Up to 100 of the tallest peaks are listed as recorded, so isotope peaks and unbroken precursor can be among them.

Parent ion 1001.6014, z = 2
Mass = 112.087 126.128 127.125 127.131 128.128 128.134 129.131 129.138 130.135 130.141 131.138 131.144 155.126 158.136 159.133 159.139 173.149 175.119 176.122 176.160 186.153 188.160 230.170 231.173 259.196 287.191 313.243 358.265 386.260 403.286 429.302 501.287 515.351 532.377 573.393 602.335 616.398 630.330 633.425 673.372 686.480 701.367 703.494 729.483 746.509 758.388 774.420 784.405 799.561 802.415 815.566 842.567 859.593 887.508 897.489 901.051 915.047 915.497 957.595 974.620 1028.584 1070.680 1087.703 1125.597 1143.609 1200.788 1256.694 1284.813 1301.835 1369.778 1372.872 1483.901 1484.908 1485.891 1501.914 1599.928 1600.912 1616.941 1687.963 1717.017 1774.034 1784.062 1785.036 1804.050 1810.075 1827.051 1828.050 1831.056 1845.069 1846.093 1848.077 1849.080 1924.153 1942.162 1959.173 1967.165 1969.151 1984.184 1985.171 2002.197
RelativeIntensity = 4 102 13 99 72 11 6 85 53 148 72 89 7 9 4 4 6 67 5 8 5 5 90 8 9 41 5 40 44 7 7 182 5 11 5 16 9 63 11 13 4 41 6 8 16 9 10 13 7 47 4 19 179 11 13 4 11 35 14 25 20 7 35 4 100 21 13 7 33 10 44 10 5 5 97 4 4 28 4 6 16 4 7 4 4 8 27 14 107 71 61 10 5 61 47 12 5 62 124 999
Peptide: [+229.1629]-GVDEATIIDILTK[+229.1629]R (prob. 99%)
Modifications: a TMT 6/10/11-plex tag on the N-terminus and a TMT 6/10/11-plex tag on K13 | Chemical formula: C83[13C]8H158N20[15N]2O27 | Calculated monoisotopic mass: 2001.1876 Da | Source protein: Annexin A1 (ANXA1, P04083) | Measured neutral mass: 2001.188 Da
Annotation:
- imm R-NH3, 112.087
- tag reporter, 126.128
- tag reporter, 127.125
- tag reporter, 127.131
- tag reporter, 128.128
- tag reporter, 128.134
- tag reporter, 129.131
- tag reporter, 129.138
- tag reporter, 130.135
- tag reporter, 130.141
- tag reporter, 131.138
- tag reporter, 131.144
- y1, 175.119
- y1 13C, 176.122
- cleaved tag, 230.170
- cleaved tag 13C, 231.173
- a1, 259.196
- b1, 287.191
- a2, 358.265
- b2, 386.260
- b3, 501.287
- y2-NH3, 515.351
- y2, 532.377
- a4, 602.335
- y3-NH3, 616.398
- b4, 630.330
- y3, 633.425
- a5, 673.372
- b5, 701.367
- y4-NH3, 729.483
- y4, 746.509
- a6, 774.420
- b6-H2O, 784.405
- b6, 802.415
- y5-NH3, 842.567
- y5, 859.593
- a7, 887.508
- b7-H2O, 897.489
- b7, 915.497
- y6-NH3, 957.595
- y6, 974.620
- b8, 1028.584
- y7-NH3, 1070.680
- y7, 1087.703
- b9-H2O, 1125.597
- b9, 1143.609
- y8, 1200.788
- b10, 1256.694
- y9-NH3, 1284.813
- y9, 1301.835
- b11, 1369.778
- y10, 1372.872
- y11-H2O, 1483.901
- y11-H2O 13C, 1484.908
- y11, 1501.914
- y12-NH3, 1599.928
- y12, 1616.941
- b13-H2O, 1810.075
- precursor, 2002.197

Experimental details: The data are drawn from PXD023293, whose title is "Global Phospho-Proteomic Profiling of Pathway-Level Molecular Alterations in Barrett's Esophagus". Source species: Homo sapiens. Sample details: material: esophageal biopsy; multiplexed: Barrett's esophagus, paired adjacent normal and non-Barrett's control biopsies. Proteins were digested with trypsin. Run on Q Exactive HF-X. Charge deconvolution was applied to those fragments whose charge was readable.